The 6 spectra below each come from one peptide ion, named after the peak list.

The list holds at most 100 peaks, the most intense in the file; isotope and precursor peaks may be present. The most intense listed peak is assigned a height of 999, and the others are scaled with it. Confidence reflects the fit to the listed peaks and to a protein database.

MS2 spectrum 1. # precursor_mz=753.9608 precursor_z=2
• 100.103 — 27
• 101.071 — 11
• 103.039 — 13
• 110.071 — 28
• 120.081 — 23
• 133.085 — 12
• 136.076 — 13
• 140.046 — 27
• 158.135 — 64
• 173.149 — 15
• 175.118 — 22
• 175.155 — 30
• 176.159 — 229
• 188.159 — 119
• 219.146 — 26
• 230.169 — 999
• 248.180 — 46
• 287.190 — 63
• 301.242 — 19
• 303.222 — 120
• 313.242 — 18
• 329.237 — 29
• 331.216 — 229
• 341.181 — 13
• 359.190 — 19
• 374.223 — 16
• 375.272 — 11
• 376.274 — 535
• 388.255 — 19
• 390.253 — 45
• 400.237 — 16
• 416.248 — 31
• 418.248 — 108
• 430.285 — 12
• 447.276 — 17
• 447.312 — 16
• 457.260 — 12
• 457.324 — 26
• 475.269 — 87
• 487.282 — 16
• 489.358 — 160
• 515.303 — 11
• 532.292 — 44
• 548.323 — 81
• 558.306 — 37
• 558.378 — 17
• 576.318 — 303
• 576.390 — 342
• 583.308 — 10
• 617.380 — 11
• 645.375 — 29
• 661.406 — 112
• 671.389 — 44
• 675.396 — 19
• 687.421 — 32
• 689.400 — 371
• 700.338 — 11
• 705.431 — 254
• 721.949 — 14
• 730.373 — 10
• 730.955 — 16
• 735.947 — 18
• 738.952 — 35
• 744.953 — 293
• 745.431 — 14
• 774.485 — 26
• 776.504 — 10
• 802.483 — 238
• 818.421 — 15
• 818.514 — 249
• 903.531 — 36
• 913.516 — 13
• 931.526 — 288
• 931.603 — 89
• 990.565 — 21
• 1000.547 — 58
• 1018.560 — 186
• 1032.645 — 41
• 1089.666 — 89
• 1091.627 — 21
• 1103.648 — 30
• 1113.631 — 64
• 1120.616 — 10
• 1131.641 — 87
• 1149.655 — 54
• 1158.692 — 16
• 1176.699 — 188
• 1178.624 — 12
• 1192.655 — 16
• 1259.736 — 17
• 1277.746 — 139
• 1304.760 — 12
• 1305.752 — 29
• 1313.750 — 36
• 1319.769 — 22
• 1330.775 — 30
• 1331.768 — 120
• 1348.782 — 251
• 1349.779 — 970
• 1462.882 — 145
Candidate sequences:
#1 (tmt)-TSGTIIESLK(tmt) [near certain, 99%]
Modifications: a TMT 6/10/11-plex tag on the N-terminus and a TMT 6/10/11-plex tag on K10 | Formula: C61[13C]8H121N13[15N]2O21 | Observed mass: 1505.907 Da
Fragment ions:
230.17,cleaved tag
376.27,y1
689.40,b5
576.39,y3
576.32,b4
744.95,precursor-H2O++
931.53,b7
705.43,y4
818.51,y5
802.48,b6
331.22,b1
1176.70,y9
1018.56,b8
489.36,y2
303.22,a1
661.41,a5
418.25,b2
931.60,y6
1089.67,y8
475.27,b3
1131.64,b9
548.32,a4
1113.63,b9-H2O
1000.55,b8-H2O
390.25,a2
671.39,b5-H2O
1032.65,y7
558.31,b4-H2O
903.53,a7
687.42,y4-H2O
1103.65,a9
774.49,a6
990.57,a8
359.19,SGTI internal
558.38,y3-H2O
447.28,a3
400.24,b2-H2O
1158.69,y9-H2O
913.52,b7-H2O
457.26,b3-H2O

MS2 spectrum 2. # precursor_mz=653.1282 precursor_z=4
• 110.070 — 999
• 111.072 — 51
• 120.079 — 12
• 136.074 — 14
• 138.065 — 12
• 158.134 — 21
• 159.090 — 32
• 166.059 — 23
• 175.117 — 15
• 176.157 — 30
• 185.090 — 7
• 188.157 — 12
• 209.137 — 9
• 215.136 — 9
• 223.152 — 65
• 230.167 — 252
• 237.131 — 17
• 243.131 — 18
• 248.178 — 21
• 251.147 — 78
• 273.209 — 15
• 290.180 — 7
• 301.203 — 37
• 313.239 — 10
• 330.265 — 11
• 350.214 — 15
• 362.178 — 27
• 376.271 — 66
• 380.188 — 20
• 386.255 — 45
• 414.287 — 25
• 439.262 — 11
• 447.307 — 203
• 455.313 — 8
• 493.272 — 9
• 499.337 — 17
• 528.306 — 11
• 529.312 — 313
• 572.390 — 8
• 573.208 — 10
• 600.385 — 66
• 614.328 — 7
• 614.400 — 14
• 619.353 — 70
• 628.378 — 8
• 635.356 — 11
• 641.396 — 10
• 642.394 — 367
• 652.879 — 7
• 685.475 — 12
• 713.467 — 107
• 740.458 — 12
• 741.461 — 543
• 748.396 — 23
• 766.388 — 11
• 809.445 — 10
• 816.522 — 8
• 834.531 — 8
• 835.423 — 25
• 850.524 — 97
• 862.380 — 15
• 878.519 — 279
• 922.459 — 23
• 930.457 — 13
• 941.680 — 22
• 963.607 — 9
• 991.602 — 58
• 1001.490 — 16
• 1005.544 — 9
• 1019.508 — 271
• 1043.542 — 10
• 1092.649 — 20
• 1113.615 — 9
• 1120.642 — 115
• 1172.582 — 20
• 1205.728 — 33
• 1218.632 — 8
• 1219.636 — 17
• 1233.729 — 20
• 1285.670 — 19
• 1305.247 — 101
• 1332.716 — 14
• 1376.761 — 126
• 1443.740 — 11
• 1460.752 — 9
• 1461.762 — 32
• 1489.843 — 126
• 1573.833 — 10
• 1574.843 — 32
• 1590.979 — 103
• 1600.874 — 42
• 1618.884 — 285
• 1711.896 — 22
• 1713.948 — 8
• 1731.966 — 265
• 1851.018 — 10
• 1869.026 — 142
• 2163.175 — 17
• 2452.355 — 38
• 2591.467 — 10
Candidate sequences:
#1 (tmt)-ALDLVHLEIK(tmt)PSSEGDAK(tmt) [near certain, 99%]
Modifications: a TMT 6/10/11-plex tag on the N-terminus, a TMT 6/10/11-plex tag on K10 and a TMT 6/10/11-plex tag on K18 | Formula: C108[13C]12H200N25[15N]3O35 | Observed mass: 2608.484 Da
Fragment ions:
110.07,imm(H)
741.46,b5
642.39,b4
529.31,b3
1618.88,y11
878.52,b6
1019.51,y8
1731.97,y12
230.17,cleaved tag
447.31,y2
1869.03,y13
1376.76,y9
1489.84,y10
1120.64,b8
713.47,a5
1590.98,b10
1305.25,precursor++
850.52,a6
251.15,HL internal
619.35,y4
600.39,EIK(tmt) internal
376.27,y1
223.15,HL-CO internal
991.60,b7
111.07,imm(H) iso1
1600.87,y11-H2O
301.20,b1
1205.73,a9
362.18,HLE-H2O internal
835.42,y6
414.29,b2
748.40,y5
922.46,y7
1092.65,a8
1233.73,b9
380.19,HLE internal
243.13,LE internal
2163.18,b16
237.13,VH internal
1001.49,y8-H2O
273.21,a1
350.21,LVH internal
614.40,a4
1851.02,y13-H2O
573.21,PSSEGD internal
215.14,LE-CO internal
209.14,VH-CO internal
963.61,a7
493.27,HLEI internal
1713.95,y12-H2O
455.31,K(tmt)P internal
185.09,PS internal

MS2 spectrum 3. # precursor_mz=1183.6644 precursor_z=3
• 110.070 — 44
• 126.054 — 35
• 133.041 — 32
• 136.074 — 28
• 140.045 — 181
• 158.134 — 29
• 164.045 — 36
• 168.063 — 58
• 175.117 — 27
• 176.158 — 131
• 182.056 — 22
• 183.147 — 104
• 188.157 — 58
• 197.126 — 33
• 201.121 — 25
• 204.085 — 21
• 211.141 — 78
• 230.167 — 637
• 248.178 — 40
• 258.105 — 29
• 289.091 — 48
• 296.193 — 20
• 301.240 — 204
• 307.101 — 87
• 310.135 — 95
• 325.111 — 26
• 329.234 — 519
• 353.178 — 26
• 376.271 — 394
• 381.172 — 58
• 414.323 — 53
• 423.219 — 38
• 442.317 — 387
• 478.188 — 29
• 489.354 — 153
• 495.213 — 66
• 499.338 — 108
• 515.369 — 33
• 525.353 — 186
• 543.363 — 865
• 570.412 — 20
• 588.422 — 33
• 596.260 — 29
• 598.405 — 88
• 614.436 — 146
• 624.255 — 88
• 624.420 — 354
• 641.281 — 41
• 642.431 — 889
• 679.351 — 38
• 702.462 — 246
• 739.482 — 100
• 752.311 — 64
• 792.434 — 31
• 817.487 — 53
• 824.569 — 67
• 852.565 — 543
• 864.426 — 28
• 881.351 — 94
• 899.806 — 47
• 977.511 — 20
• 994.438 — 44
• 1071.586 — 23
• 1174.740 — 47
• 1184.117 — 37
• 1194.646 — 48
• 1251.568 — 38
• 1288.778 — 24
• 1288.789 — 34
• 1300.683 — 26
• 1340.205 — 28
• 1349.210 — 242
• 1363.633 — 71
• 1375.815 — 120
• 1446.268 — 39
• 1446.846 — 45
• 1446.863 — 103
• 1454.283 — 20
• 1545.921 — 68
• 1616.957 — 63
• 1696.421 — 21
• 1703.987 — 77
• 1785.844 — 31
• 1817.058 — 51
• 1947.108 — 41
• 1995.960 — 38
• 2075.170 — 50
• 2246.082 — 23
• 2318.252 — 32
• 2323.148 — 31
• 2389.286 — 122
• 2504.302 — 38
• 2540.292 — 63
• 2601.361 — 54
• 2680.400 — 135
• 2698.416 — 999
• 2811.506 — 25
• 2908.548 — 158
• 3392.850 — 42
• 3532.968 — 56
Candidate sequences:
#1 (tmt)-VITVPIPPDANEQELSAVASNK(tmt)DNVIK(tmt) [near certain, 99%]
Modifications: a TMT 6/10/11-plex tag on the N-terminus, a TMT 6/10/11-plex tag on K22 and a TMT 6/10/11-plex tag on K27 | Formula: C149[13C]12H269N36[15N]3O49 | Observed mass: 3547.971 Da
Fragment ions:
642.43,b4
543.36,b3
230.17,cleaved tag
852.57,b6
329.23,b1
376.27,y1
442.32,b2
624.42,b4-H2O
702.46,y4
1349.21,y21++
301.24,a1
525.35,b3-H2O
489.35,y2
614.44,a4
2680.40,y21-NH3
1375.82,y8
183.15,PI-CO internal
739.48,b5
310.14,PPD internal
624.26,PPDANE internal
211.14,PI internal
1703.99,y12
1545.92,y10
824.57,a6
495.21,PPDAN internal
1616.96,y11
381.17,PPDA internal
414.32,a2
817.49,y5
1817.06,y13
1194.65,y18++
1174.74,y6
1446.85,y9
423.22,IPPD internal
1288.79,y7
197.13,VP internal
515.37,a3
588.42,y3
258.11,EQ internal
1340.21,y21-H2O++
1300.68,y20++
201.12,TV internal
570.41,y3-H2O
1454.28,y23++

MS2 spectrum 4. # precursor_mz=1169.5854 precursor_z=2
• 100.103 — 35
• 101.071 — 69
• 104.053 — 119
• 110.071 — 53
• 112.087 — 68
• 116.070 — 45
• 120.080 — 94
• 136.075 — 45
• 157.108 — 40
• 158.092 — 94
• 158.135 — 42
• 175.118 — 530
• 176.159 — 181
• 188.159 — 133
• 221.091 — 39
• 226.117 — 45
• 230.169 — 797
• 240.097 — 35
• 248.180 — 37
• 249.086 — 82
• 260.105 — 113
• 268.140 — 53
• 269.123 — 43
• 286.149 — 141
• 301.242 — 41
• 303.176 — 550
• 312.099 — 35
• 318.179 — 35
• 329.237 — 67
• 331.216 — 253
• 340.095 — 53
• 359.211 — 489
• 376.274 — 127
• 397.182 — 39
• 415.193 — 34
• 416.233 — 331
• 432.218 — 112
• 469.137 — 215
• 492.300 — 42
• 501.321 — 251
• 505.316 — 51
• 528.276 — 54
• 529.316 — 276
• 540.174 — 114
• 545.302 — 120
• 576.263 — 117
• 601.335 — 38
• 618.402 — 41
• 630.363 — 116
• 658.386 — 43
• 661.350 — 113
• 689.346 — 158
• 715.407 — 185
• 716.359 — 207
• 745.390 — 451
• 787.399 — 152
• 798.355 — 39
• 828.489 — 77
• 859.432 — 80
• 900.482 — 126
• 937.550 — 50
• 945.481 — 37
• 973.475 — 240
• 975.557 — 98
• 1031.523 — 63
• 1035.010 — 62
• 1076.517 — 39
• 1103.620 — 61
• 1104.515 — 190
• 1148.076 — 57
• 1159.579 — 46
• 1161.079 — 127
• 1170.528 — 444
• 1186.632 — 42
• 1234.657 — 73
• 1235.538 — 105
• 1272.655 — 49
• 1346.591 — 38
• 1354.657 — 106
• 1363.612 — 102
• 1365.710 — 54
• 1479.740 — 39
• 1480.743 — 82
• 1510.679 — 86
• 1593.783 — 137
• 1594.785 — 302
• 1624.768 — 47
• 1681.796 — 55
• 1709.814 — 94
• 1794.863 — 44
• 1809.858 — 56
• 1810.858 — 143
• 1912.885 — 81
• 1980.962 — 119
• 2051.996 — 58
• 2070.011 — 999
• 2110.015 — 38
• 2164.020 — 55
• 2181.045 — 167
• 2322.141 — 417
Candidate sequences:
#1 (tmt)-EGITDNNMMQFLGIIEQR [near certain, 99%]
Modifications: a TMT 6/10/11-plex tag on the N-terminus | Formula: C97[13C]4H165N26[15N]O32S2 | Observed mass: 2337.156 Da
Fragment ions:
230.17,cleaved tag
303.18,y2
175.12,y1
359.21,b1
745.39,b5
416.23,b2
529.32,b3
331.22,a1
501.32,a3
973.48,b7
1104.52,b8
715.41,y6
286.15,y2-NH3
1593.78,y13
1161.08,precursor-NH3++
545.30,y4
104.05,imm(M)
630.36,b4
260.11,MQ internal
432.22,y3
1363.61,b10
975.56,y8
120.08,imm(F)
158.09,y1-NH3
1510.68,b11
859.43,b6
828.49,y7
1234.66,y10
101.07,imm(Q)
112.09,imm(R-NH3)
1103.62,y9
1809.86,y15
528.28,y4-NH3
658.39,y5
157.11,y1-H2O
1479.74,y12
1076.52,a8
1346.59,b10-NH3
945.48,a7
318.18,FLG internal
415.19,y3-NH3

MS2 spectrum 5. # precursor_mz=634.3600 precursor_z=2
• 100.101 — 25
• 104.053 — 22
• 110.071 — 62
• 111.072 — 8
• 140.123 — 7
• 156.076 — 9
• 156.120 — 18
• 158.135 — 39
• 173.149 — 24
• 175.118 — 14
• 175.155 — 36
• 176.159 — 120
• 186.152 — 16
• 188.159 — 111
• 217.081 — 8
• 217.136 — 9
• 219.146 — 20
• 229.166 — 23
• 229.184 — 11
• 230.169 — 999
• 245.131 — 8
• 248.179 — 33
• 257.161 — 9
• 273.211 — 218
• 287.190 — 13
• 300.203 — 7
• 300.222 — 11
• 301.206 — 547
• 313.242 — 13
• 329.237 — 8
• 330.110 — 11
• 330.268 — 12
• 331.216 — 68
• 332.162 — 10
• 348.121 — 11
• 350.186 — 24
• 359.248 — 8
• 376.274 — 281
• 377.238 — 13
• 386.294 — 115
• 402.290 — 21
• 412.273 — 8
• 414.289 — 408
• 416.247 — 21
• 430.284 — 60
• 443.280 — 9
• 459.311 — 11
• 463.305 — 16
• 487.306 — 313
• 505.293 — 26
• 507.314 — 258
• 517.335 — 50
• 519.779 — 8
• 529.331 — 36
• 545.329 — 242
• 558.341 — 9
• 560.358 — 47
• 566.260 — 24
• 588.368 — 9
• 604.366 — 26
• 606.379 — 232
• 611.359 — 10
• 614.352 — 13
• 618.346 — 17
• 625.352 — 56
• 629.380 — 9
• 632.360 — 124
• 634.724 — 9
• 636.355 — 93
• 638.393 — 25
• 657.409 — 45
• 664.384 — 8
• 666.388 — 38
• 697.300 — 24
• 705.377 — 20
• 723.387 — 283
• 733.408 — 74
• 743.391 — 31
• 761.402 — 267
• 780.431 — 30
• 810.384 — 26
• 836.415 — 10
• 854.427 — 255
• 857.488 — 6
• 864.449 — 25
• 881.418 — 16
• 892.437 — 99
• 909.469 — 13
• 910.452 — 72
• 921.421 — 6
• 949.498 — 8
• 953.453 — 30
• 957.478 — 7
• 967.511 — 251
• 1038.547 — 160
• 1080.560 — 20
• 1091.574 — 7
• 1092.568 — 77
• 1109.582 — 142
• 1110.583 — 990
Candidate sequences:
#1 (tmt)-ALMSEMK(tmt) [near certain, 99%]
Modifications: a TMT 6/10/11-plex tag on the N-terminus and a TMT 6/10/11-plex tag on K7 | Formula: C49[13C]8H100N10[15N]2O15S2 | Observed mass: 1266.705 Da
Fragment ions:
230.17,cleaved tag
301.21,b1
414.29,b2
723.39,y4
376.27,y1
761.40,b5
507.31,y2
854.43,y5
967.51,y6
545.33,b3
273.21,a1
632.36,b4
386.29,a2
892.44,b6
636.36,y3
733.41,a5
625.35,precursor-H2O++
517.34,a3
743.39,b5-H2O
604.37,a4
864.45,a6
104.05,imm(M)
705.38,y4-H2O
618.35,y3-H2O
614.35,b4-H2O
348.12,MSE internal
330.11,MSE-H2O internal
836.42,y5-H2O
332.16,LMS internal
217.14,LM-CO internal
217.08,SE internal
245.13,LM internal
949.50,y6-H2O
359.25,y1-NH3

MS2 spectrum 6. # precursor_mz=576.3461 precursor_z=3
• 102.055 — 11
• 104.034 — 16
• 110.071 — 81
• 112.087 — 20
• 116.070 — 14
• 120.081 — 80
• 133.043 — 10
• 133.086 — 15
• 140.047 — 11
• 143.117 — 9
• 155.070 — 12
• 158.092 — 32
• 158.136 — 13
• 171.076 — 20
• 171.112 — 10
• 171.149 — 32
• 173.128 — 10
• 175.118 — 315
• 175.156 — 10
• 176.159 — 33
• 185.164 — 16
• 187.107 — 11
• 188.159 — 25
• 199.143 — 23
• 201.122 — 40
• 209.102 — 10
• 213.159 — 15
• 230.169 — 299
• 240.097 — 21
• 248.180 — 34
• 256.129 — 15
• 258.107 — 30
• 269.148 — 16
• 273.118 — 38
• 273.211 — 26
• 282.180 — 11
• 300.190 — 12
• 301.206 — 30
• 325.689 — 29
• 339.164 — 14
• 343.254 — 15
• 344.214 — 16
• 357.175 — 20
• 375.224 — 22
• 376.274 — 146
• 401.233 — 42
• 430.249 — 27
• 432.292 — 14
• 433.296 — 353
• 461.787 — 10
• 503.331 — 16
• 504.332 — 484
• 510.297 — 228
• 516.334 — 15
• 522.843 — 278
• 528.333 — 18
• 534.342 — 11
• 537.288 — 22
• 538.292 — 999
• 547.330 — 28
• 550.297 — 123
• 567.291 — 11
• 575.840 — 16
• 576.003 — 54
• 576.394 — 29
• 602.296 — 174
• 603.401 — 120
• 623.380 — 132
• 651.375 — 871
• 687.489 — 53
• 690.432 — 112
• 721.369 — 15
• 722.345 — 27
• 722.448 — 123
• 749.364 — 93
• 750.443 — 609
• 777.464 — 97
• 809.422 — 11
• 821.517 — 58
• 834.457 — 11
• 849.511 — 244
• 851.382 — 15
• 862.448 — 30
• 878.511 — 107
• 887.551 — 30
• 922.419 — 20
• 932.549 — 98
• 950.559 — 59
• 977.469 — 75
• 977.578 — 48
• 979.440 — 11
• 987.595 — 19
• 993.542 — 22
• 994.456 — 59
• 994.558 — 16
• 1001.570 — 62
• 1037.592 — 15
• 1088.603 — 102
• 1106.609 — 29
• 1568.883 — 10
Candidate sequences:
#1 (tmt)-NGHIVVTSSVAGK(tmt) [near certain, 99%]
Modifications: a TMT 6/10/11-plex tag on the N-terminus and a TMT 6/10/11-plex tag on K13 | Formula: C70[13C]8H133N19[15N]2O22 | Observed mass: 1726.016 Da
Fragment ions:
538.29,b3
651.38,b4
750.44,b5
504.33,y3
433.30,y2
230.17,cleaved tag
849.51,b6
510.30,a3
376.27,y1
623.38,a4
722.45,a5
603.40,y4
690.43,y5
878.51,y7
932.55,b7-H2O
777.46,y6
110.07,imm(H)
950.56,b7
821.52,a6
977.58,y8
401.23,b2
201.12,VT internal
171.15,VV-CO internal
1106.61,b9-H2O
199.14,VV internal
344.21,b1
185.16,IV-CO internal
213.16,IV internal
1037.59,b8
300.19,VVT internal
187.11,SV internal
282.18,VVT-H2O internal
171.11,VA internal
173.13,VT-CO internal
143.12,VA-CO internal

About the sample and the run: Organism(s): Nematostella vectensis. The protein sample was treated with trypsin for digestion. Recorded on Q Exactive.